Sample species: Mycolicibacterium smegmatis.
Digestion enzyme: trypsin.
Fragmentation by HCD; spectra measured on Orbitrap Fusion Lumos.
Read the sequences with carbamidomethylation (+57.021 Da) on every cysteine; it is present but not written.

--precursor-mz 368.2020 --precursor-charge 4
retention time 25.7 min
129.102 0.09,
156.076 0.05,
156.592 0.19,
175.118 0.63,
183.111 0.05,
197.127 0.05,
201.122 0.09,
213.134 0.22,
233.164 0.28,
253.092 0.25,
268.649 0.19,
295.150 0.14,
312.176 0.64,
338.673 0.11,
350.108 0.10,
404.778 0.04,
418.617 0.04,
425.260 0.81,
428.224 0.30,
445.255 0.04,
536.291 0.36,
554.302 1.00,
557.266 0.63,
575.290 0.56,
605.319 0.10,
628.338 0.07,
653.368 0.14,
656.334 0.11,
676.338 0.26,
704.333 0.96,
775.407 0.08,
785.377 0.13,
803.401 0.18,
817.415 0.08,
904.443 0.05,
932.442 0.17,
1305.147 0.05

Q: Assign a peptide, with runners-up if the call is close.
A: LFVRGDEVELHR
Confidence: 99%

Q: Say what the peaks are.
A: {"156.592": "y2++", "175.118": "y1+", "213.134": "y3++", "233.164": "a2+", "268.649": "y4-H2O++", "295.150": "y2-NH3+", "312.176": "y2+", "425.260": "y3+", "428.224": "int. VRGD", "536.291": "y4-H2O+", "554.302": "y4+", "605.319": "y10++", "653.368": "y5+", "817.415": "b7+"}